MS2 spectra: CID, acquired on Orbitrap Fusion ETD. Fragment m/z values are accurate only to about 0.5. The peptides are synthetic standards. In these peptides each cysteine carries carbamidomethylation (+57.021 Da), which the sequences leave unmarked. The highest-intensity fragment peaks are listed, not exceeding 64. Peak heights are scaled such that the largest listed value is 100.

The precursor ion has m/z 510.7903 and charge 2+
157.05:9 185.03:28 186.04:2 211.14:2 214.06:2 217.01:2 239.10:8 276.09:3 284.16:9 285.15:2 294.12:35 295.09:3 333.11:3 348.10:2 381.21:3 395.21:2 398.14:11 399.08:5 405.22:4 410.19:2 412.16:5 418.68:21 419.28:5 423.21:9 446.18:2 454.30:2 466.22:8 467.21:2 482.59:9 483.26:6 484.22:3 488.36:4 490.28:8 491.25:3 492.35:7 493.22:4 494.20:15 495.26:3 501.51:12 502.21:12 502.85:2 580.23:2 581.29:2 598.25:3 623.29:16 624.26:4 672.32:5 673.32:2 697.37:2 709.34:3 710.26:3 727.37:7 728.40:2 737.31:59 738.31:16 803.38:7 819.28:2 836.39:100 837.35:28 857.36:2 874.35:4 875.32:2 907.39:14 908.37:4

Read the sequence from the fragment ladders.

At charge 2+, a precursor m/z of 510.7903 gives a neutral mass of 1019.566 Da.

Series: y; read from: C-terminus; start: water plus a proton (19.018):
y2 294.12: +275.10 = a gap (could be C(+57.02) + D, or F + K/Q, or K/Q + M(+15.99), in either order)
y3 423.21: +129.09 = E
y5 623.29: +200.08 = a gap (could be A + E, or L/I + S, or T + V, in either order)
y6 737.31: +114.02 = N
y7 836.39: +99.08 = V
y8 907.39: +71.00 = A
Gap from the last y ion to MH+: 113.18 = L/I

b ladder as read from the N-terminus, with a proton (1.007) as the base:
b2 185.03: +184.02 = a gap (could be A + L/I, or P + S, in either order)
b3 284.16: +99.13 = V
b4 398.14: +113.98 = N
b6 598.25: +200.11 = a gap (could be A + E, or L/I + S, or T + V, in either order)
b7 727.37: +129.12 = E
b8 874.35: +146.98 = F
From the end of the b ladder to the whole peptide (MH+, less water): 128.21 = K/Q

These steps get as far as LAVN[200.11]EF(K/Q), leaving the gaps open. I and L are not distinguished.

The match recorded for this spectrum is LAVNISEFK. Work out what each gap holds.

IS weighs 200.116, for the gap of 200.11.
The peptide's calculated mass is 1019.565 Da.

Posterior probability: 0.99
Peak labels: y2 +FK (294.12), y3 +E (423.21), y5 +IS (623.29), y6 +N (737.31), y7 +V (836.39), y7(2+) (418.68), y8 +A (907.39), y8(2+) (454.30), b2 +LA (185.03), b3 +V (284.16), b4 +N (398.14), b6 +IS (598.25), b7 +E (727.37), b8 +F (874.35), y2-H2O (276.09), y3-H2O (405.22), b4-NH3 (381.21), b5-NH3 (494.20), b6-NH3 (581.29), b7-H2O (709.34), b7-NH3 (710.26), b8-NH3 (857.36), a2 (157.05), a5 (483.26), p-H2O(2+) (501.51), b5-NH3 M+1 (495.26), y5 M+1 (624.26), b7 M+1 (728.40), y6 M+1 (738.31), y7 M+1 (837.35), b8 M+1 (875.32), y8 M+1 (908.37)